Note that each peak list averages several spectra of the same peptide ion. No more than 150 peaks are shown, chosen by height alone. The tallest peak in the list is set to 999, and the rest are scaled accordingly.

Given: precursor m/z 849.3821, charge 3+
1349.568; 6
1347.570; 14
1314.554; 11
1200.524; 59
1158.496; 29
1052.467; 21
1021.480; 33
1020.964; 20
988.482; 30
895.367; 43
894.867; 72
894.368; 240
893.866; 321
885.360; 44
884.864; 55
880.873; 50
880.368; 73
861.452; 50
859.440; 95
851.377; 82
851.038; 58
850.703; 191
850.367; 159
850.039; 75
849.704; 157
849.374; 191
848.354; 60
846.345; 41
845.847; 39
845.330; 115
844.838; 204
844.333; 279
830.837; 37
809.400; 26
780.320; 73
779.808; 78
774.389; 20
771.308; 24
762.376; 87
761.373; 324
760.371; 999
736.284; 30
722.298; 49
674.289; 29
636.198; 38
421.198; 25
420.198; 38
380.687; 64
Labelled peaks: 420.20 = y4, 760.37 = y8, 380.69 = y8 2+, 859.44 = y9 +V, 988.48 = y10 +E, 1347.57 = y13 +DED, 674.29 = y13 2+, 1020.96 = y19 2+, 1052.47 = b10, 1314.55 = b12 +FD, 722.30 = b13 2+ +E, 779.81 = b14 2+ +D, 844.33 = b15 2+ +E, 893.87 = b16 2+ +V, 771.31 = b14-NH3 2+, 884.86 = b16-H2O 2+, 849.37 = precursor 3+, 761.37 = y8 isotope, 762.38 = y8 2nd isotope, 780.32 = b14 2+ isotope, 844.84 = b15 2+ isotope, 845.33 = b15 2+ 2nd isotope, 849.70 = precursor 3+ isotope, 850.04 = precursor 3+ 2nd isotope, 850.37 = precursor 3+ 3rd isotope, 885.36 = b16-H2O 2+ isotope, 894.37 = b16 2+ isotope, 894.87 = b16 2+ 2nd isotope, 895.37 = b16 2+ 3rd isotope, 1021.48 = y19 2+ isotope
Sequence: N(+0.98)N(+0.98)AGFPHNVVFDEDEVPSGVDASK, probability 65% or N(+0.98)NAGFPHN(+0.98)VVFDEDEVPSGVDASK, probability 15% or NN(+0.98)AGFPHN(+0.98)VVFDEDEVPSGVDASK, probability 10%
The fragments leave the site open.

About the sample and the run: Sample origin: Zea mays. Fragment ions were generated by CID.